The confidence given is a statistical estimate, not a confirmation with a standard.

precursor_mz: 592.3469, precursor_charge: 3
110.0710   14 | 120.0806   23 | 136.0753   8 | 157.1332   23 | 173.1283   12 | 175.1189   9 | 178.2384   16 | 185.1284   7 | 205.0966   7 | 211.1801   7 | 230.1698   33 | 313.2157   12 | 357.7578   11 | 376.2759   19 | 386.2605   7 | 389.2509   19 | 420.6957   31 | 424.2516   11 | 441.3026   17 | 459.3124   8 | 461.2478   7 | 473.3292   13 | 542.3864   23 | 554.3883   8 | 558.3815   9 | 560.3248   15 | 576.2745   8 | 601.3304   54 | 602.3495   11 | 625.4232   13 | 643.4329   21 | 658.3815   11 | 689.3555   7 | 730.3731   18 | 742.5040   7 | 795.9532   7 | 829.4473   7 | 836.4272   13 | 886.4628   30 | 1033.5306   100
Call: ALK(+229.16)TVFGVEPDLTR
Probability: 99%
Chemical formula: C78[13C]4H136N19[15N]O23
Monoisotopic mass: 1774.0192 Da
Matched intensity: 66%
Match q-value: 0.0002
Protein: Cytosolic non-specific dipeptidase (CNDP2, A0ABI7X4T6)
Protein positions: 400-413
Stretches of unproven order: A1-L2, P10-D11, L12-T13
Labelled peaks:
110.0710   14 [none] | 120.0806   23 [imm F] | 136.0753   8 [none] | 157.1332   23 [a2] | 173.1283   12 [none] | 175.1189   9 [y1] | 178.2384   16 [none] | 185.1284   7 [b2] | 205.0966   7 [int FG] | 211.1801   7 [none] | 230.1698   33 [cleaved tag] | 313.2157   12 [b4-18(2+)] | 357.7578   11 [none] | 376.2759   19 [none] | 386.2605   7 [none] | 389.2509   19 [y3] | 420.6957   31 [none] | 424.2516   11 [none] | 441.3026   17 [int K(+229.16)T-18] | 459.3124   8 [int K(+229.16)T] | 461.2478   7 [none] | 473.3292   13 [none] | 542.3864   23 [b3] | 554.3883   8 [none] | 558.3815   9 [int K(+229.16)TV] | 560.3248   15 [none] | 576.2745   8 [none] | 601.3304   54 [y5] | 602.3495   11 [none] | 625.4232   13 [b4-18] | 643.4329   21 [b4] | 658.3815   11 [none] | 689.3555   7 [none] | 730.3731   18 [y6] | 742.5040   7 [b5] | 795.9532   7 [y12(2+)] | 829.4473   7 [y7] | 836.4272   13 [none] | 886.4628   30 [y8] | 1033.5306   100 [y9]

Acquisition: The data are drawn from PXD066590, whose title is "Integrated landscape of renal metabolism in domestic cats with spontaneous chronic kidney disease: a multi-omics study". The sample analysed here came from Felis catus. Experimental condition: material: kidney medulla. Proteins were proteolysed with trypsin. Spectra were acquired on Orbitrap Fusion Lumos.